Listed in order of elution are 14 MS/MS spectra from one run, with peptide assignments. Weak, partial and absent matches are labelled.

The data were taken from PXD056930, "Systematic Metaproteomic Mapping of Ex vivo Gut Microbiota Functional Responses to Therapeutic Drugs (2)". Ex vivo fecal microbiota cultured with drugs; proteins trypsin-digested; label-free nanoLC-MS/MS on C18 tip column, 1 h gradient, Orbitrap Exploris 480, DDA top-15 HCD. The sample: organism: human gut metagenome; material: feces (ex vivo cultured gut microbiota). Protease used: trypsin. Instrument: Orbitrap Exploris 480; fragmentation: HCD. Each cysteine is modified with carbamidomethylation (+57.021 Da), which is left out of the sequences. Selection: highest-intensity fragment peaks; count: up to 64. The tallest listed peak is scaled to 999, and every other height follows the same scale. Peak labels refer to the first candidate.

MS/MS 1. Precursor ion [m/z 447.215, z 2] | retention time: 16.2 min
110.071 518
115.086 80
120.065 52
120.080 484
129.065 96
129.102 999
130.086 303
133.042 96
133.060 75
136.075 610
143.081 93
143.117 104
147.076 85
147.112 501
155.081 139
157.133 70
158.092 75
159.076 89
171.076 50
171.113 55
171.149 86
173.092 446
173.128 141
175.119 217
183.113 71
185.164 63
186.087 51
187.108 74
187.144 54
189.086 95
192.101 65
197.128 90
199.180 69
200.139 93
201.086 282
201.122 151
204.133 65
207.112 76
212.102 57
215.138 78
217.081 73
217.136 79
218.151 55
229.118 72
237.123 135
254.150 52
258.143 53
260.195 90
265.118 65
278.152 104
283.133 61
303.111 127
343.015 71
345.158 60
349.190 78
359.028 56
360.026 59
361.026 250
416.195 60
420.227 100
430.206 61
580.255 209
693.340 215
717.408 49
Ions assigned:
147.112,y1 +K
278.152,y2 +M
349.190,y3 +A
420.227,y4 +A
580.255,y5 +C
693.340,y6 +I
201.086,b2 +AE
129.102,y1-H2O
130.086,y1-NH3
173.092,a2
303.111,int. CAA
345.158,int. ICA
416.195,int. ICAA
133.042,Imm-C(cam)
Interpretation: AEICAAMK
P(correct): 99%
Chemical formula: C36H64N10O12S2
Share of listed intensity explained: 39%
Observed mass: 892.415 Da

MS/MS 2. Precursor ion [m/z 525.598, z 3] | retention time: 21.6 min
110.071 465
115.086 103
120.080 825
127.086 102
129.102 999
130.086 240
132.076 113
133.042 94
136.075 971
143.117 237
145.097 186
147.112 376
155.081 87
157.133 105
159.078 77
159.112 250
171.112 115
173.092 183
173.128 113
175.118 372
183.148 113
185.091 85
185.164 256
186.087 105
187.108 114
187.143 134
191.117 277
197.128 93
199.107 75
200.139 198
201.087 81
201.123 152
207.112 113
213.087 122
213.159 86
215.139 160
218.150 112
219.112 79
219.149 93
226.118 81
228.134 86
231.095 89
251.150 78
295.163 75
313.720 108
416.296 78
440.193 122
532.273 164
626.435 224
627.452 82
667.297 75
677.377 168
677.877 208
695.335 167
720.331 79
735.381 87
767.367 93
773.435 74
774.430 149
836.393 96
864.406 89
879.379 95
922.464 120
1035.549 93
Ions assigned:
147.112,y1 +K
218.150,y2 +A
532.273,y5 +GQE
695.335,y6 +Y
922.464,y8 +NI
1035.549,y9 +L
173.092,b2 +AT
767.367,b7
129.102,y1-H2O
130.086,y1-NH3
200.139,y2-H2O
201.123,y2-NH3
155.081,b2-H2O
145.097,a2
110.071,Imm-H
136.075,Imm-Y
Interpretation: ATETHLNIYGQEAK
P(correct): 99%
Chemical formula: C68H107N19O24
Share of listed intensity explained: 41%
Observed mass: 1573.772 Da

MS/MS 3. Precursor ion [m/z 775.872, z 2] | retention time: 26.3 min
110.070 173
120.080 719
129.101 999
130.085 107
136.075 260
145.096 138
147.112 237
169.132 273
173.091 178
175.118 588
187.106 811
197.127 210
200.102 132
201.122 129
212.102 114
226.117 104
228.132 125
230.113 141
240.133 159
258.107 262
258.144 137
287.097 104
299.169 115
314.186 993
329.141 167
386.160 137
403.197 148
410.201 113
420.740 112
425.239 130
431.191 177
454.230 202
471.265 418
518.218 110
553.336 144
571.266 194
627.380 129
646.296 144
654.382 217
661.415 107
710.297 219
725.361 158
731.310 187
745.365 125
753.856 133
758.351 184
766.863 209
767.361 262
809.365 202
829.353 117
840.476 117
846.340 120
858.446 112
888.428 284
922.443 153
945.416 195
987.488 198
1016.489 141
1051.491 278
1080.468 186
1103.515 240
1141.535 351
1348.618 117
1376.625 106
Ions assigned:
147.112,y1 +K
710.297,y6
809.365,y7 +V
922.443,y8 +I
1051.491,y9 +E
386.160,b4
130.085,y1-NH3
258.144,y2-H2O
646.296,y6-CH4SO
745.365,y7-CH4SO
858.446,y8-CH4SO
987.488,y9-CH4SO
1376.625,y12-NH3
129.101,a2
Interpretation: VGDNIEIVGM[+15.9949]TEEK via the M+1 peak
P(correct): 85%
Chemical formula: C64H108N16O26S
Share of listed intensity explained: 22%
Observed mass: 1549.729 Da (M+1 peak)

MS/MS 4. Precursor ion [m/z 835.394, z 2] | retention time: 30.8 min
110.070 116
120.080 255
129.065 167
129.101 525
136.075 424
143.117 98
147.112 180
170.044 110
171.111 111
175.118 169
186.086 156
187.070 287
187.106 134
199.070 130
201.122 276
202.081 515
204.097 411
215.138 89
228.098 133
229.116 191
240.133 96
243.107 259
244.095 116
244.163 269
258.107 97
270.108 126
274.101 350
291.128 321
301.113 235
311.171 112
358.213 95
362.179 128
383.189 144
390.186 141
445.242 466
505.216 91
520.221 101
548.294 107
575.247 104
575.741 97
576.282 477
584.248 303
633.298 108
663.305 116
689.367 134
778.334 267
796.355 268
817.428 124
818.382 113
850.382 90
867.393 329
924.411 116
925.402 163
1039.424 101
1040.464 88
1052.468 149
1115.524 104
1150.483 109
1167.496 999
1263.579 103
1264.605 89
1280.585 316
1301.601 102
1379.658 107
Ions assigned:
204.097,y2 +NA
291.128,y3 +S
129.065,b2 +GA
243.107,b3 +N
633.298,b6 +FDK
796.355,b7 +Y
867.393,b8 +A
924.411,b9 +G
1052.468,b10 +Q
1167.496,b11 +D
584.248,b11²⁺
1280.585,b12 +I
1379.658,b13 +V
186.086,y2-H2O
187.070,y2-NH3
274.101,y3-NH3
1263.579,y12-NH3
778.334,b7-H2O
1150.483,b11-NH3
575.247,b11-H2O²⁺
575.741,b11-NH3²⁺
187.106,int. VS
201.122,int. DI-CO
202.081,int. SN
229.116,int. DI
301.113,int. GQD
120.080,Imm-F
136.075,Imm-Y
Interpretation: GANFDKYAGQDIVSNA
P(correct): 99%
Chemical formula: C72H108N20O26
Share of listed intensity explained: 57%
Observed mass: 1668.773 Da

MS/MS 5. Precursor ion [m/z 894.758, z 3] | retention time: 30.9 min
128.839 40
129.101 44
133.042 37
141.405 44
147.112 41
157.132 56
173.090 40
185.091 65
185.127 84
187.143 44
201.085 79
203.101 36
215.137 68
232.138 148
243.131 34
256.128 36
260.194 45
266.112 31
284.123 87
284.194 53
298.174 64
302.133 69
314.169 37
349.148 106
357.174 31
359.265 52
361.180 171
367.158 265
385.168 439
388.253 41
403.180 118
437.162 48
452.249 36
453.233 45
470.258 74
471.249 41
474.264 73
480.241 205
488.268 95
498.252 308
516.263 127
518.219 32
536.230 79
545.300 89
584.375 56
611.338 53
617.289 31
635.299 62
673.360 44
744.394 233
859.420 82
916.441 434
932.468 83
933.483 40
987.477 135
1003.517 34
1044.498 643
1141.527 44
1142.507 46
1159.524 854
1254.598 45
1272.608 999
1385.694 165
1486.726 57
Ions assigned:
147.112,y1 +K
260.194,y2 +I
388.253,y4 +GA
584.375,y6 +PV
744.394,y7 +C
932.468,y9 +ST
1003.517,y10 +A
185.127,b2 +AL
284.194,b3 +V
1044.498,b9
129.101,y1-H2O
157.132,a2
133.042,Imm-C(cam)
Interpretation: ALVIN[+0.9840]KDECIGCGSCASTCPVGAIK via the M+1 peak
P(correct): 60%
Other candidates: ALVINKDECIGCGSCASTCPVGAIK via the M+2 peak (prob. 30%)
Observed mass: 2681.252 Da (M+1 peak)

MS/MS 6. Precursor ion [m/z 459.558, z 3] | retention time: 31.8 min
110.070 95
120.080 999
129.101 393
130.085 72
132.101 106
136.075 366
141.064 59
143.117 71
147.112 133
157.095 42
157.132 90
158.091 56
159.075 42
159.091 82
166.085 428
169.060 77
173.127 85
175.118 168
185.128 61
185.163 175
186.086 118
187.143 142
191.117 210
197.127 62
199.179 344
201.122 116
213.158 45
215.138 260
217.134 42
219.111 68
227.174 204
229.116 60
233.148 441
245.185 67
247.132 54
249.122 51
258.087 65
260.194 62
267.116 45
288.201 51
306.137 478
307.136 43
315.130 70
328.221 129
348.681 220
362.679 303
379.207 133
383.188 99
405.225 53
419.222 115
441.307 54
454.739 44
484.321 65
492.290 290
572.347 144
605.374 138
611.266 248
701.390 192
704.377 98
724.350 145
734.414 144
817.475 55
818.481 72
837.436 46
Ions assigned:
166.085,y1 +F
611.266,b5
306.137,b5²⁺
724.350,b6 +I
362.679,b6²⁺
837.436,b7 +I
419.222,b7²⁺
454.739,b8²⁺ +A
249.122,y2-H2O
110.070,Imm-H
120.080,Imm-F
Interpretation: RAMHDIIASDTF
P(correct): 65%
Other candidates: RAMHDLIASDTF (prob. 10%)
Observed mass: 1375.652 Da

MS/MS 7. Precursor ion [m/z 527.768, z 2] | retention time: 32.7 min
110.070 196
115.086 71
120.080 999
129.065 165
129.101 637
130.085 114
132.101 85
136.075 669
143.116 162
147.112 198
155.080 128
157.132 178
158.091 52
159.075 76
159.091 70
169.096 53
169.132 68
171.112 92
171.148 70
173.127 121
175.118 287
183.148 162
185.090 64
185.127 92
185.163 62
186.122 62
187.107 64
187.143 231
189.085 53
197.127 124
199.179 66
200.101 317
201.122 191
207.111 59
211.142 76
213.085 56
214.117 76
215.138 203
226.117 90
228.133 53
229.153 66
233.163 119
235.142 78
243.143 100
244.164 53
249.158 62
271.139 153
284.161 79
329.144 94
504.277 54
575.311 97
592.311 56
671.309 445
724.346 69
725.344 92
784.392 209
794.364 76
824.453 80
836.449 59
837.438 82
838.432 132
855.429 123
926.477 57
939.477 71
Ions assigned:
175.118,y1 +R
671.309,y5
784.392,y6 +I
855.429,y7 +A
129.065,b2 +AG
200.101,b3 +A
271.139,b4 +A
158.091,y1-NH3
243.143,a4
120.080,Imm-F
136.075,Imm-Y
Interpretation: AGAAIGEYFR
P(correct): 99%
Chemical formula: C48H71N13O14
Share of listed intensity explained: 39%
Observed mass: 1053.521 Da

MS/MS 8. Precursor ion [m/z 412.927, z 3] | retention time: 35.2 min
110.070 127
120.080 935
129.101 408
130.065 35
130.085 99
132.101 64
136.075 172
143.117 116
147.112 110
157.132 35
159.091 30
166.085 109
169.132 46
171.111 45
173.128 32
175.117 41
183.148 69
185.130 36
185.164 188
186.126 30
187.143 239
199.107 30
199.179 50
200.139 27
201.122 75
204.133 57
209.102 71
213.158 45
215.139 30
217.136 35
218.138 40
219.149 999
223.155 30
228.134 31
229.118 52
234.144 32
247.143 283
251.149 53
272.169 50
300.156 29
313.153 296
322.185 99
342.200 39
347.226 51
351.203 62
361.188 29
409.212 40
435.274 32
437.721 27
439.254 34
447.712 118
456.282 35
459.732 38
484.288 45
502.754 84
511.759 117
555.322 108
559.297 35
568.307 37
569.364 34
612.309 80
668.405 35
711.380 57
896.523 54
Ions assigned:
147.112,y1 +K
234.144,y2 +S
347.226,y3 +I
484.288,y4 +H
555.322,y5 +A
668.405,y6 +I
896.523,y8 +DL
456.282,b4
569.364,b5 +L
129.101,y1-H2O
130.085,y1-NH3
439.254,b4-NH3
110.070,Imm-H
Interpretation: KVLDLIAHISK
P(correct): 90%
Chemical formula: C57H101N15O15
Share of listed intensity explained: 18%
Observed mass: 1235.759 Da

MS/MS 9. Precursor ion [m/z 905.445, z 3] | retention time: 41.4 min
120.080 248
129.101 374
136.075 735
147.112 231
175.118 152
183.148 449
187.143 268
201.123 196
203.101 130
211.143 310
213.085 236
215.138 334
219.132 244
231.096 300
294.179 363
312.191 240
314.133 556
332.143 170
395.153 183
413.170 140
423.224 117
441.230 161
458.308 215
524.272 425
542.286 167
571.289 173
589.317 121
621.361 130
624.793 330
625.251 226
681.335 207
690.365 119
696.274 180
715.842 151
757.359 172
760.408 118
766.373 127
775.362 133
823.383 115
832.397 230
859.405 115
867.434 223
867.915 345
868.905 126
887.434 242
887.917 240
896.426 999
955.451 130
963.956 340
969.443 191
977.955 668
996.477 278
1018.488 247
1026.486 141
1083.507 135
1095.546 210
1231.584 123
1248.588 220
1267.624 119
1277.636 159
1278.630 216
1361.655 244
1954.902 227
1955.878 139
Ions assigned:
219.132,y2 +LS
760.408,y7
201.123,b2 +IS
1018.488,b9
1248.588,b11 +TE
624.793,b11²⁺
1361.655,b12 +L
681.335,b12²⁺
832.397,b15²⁺ +STN
867.915,b16²⁺ +A
896.426,b17²⁺ +G
1954.902,b18 +Y
977.955,b18²⁺
1026.486,b19²⁺ +P
715.842,b13-H2O²⁺
766.373,b14-H2O²⁺
823.383,b15-H2O²⁺
859.405,b16-NH3²⁺
887.917,b17-NH3²⁺
969.443,b18-NH3²⁺
183.148,int. PI-CO
187.143,int. LT-CO
203.101,int. ET-CO
211.143,int. PI
213.085,int. ET-H2O
215.138,int. LT
231.096,int. ET
294.179,int. PIT-H2O
312.191,int. PIT
314.133,int. TET-H2O
332.143,int. TET
441.230,int. PITE
136.075,Imm-Y
Interpretation: ISEETHHALTELSTNAGYPITETLS
P(correct): 90%
Chemical formula: C117H184N30O44
Share of listed intensity explained: 62%
Observed mass: 2713.313 Da

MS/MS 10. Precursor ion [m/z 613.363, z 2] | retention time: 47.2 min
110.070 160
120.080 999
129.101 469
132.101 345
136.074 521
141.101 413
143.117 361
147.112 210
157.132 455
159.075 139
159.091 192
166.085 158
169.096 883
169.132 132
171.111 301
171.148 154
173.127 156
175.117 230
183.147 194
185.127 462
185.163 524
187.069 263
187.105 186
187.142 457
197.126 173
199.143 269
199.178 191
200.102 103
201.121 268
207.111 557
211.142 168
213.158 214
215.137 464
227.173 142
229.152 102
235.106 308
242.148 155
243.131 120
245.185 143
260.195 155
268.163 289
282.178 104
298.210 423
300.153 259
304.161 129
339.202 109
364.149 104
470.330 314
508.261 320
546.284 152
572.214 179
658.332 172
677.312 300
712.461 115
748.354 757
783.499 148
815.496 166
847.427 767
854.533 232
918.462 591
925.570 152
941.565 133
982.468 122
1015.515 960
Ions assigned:
147.112,y1 +K
260.195,y2 +L
470.330,y4 +PI
712.461,y6 +IE
783.499,y7 +A
854.533,y8 +A
925.570,y9 +A
187.069,b2 +DA
300.153,b3 +L
129.101,y1-H2O
159.075,a2
Interpretation: DALAAAIEPILK via the M+1 peak
P(correct): 90%
Chemical formula: C56H97N13O17
Share of listed intensity explained: 13%
Observed mass: 1224.711 Da (M+1 peak)

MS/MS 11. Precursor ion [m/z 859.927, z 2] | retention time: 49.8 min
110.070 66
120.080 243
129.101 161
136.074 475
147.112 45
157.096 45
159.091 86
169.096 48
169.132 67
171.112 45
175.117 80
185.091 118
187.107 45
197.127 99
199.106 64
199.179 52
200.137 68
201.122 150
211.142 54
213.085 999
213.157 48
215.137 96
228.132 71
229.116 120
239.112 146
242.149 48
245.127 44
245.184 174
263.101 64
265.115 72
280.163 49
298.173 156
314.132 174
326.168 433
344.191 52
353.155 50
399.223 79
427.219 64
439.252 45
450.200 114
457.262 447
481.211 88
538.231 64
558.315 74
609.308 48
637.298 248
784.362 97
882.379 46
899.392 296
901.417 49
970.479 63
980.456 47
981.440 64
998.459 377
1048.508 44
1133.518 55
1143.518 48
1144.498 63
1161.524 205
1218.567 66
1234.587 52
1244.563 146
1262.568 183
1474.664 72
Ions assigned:
245.184,y2 +IL
457.262,y4 +PD
558.315,y5 +T
239.112,b2 +TH
353.155,b3 +N
481.211,b4 +Q
538.231,b5 +G
637.298,b6 +V
784.362,b7 +F
899.392,b8 +D
450.200,b8²⁺
998.459,b9 +V
1161.524,b10 +Y
1262.568,b11 +T
439.252,y4-H2O
980.456,b9-H2O
981.440,b9-NH3
1143.518,b10-H2O
1144.498,b10-NH3
1244.563,b11-H2O
609.308,a6
129.101,int. GV-CO
157.096,int. GV
171.112,int. TP-CO
185.091,int. PD-CO
199.106,int. TP
201.122,int. DI-CO
213.085,int. PD
229.116,int. DI
263.101,int. FD
265.115,int. YT
314.132,int. TPD
326.168,int. PDI
427.219,int. TPDI
110.070,Imm-H
120.080,Imm-F
136.074,Imm-Y
Interpretation: THNQGVFDVYTPDIL
P(correct): 99%
Chemical formula: C78H115N19O25
Share of listed intensity explained: 78%
Observed mass: 1717.839 Da

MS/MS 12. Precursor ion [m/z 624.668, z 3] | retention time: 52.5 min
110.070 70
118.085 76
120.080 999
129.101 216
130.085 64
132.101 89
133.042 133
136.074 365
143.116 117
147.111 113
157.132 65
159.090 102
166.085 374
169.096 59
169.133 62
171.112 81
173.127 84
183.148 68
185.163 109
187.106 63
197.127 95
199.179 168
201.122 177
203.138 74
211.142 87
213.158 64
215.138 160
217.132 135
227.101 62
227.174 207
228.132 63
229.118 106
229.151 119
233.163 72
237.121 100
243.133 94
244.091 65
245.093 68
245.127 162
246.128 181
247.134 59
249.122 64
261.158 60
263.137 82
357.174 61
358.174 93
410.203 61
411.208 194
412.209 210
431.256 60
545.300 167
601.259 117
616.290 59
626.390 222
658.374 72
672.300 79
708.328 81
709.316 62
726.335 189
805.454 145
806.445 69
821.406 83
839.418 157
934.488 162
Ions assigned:
147.111,y1 +K
431.256,y4 +ANV
545.300,y5 +N
805.454,y7 +FI
934.488,y8 +E
357.174,b4
726.335,b8
839.418,b9 +I
129.101,y1-H2O
130.085,y1-NH3
229.151,y2-NH3
708.328,b8-H2O
709.316,b8-NH3
821.406,b9-H2O
171.112,a2
228.132,a3
120.080,Imm-F
Interpretation: TPGTPTGNIVEFINANVK
P(correct): 90%
Chemical formula: C83H134N22O27
Share of listed intensity explained: 35%
Observed mass: 1870.982 Da

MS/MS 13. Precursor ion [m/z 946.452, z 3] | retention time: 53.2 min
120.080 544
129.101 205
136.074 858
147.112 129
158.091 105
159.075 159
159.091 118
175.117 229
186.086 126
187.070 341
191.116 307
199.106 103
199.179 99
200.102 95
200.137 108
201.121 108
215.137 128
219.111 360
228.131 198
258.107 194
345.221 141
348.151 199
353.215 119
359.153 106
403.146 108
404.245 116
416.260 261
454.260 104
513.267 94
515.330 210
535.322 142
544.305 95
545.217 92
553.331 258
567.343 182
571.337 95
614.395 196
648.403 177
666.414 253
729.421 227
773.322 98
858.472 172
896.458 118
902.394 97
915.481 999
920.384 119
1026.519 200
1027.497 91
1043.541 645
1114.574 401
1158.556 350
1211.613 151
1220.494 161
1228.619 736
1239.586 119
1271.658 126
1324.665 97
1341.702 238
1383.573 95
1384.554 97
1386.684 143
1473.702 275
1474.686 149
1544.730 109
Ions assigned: no ion series assigned
Interpretation: unknown
Observed mass: 2836.334 Da

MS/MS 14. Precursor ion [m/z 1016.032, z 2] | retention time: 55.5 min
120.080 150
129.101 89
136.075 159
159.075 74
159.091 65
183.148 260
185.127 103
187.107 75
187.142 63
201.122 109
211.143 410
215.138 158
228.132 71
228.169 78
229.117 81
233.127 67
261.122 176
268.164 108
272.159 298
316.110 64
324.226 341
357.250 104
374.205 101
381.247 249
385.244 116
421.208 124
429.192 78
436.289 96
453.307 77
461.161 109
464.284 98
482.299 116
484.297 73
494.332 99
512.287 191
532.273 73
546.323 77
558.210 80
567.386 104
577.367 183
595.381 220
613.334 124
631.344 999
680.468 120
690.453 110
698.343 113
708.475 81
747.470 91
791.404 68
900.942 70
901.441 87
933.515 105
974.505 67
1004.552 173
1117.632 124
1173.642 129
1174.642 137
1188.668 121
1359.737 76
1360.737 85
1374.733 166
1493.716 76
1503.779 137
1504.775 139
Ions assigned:
933.515,y8
1004.552,y9 +A
1117.632,y10 +L
1188.668,y11 +A
1374.733,y13 +GE
1503.779,y14 +E
185.127,b2 +IA
429.192,b4 +ED
1504.775,y14 M+1
Interpretation: IAEDVEGEALATLVVNTMR
P(correct): 90%
Chemical formula: C86H147N23O31S
Share of listed intensity explained: 13%
Observed mass: 2030.049 Da